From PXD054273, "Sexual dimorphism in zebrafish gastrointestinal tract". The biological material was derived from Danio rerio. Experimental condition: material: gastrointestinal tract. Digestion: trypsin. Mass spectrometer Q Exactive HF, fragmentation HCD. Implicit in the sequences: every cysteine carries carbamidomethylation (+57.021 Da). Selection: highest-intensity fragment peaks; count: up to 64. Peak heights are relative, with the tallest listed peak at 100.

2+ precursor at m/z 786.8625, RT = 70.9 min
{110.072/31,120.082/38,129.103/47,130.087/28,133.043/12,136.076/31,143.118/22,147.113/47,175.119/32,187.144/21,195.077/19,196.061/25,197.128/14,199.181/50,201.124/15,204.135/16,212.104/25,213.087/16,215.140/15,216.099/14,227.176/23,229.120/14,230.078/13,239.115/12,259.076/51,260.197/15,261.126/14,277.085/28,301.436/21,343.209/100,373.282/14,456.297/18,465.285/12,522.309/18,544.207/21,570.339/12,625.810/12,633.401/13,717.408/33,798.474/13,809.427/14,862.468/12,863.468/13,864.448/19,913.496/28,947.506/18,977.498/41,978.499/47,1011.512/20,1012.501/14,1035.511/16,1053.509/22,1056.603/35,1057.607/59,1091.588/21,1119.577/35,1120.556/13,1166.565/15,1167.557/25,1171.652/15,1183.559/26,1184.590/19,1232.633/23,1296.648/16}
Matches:
  EM(ox)LGDFM(ox)FNIPAR (99%)
PTMs: oxidation on M2 and oxidation on M7
Calculated monoisotopic mass: 1571.7112 Da
Error: -0.5 ppm
Bond coverage: 9 of 12
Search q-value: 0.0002
Taxon: Danio rerio
Peaks accounted for: y3 343.209 | b2-H2O 259.076 | imm(F) 120.082 | y6 717.408 | y1 175.119 | b2 277.085 | y10 1183.559 | b5-H2O 544.207 | y8 1011.512 | y7 864.448 | y4 456.297 | b2-CH4SO 213.087 | y11 1296.648 | y5 570.339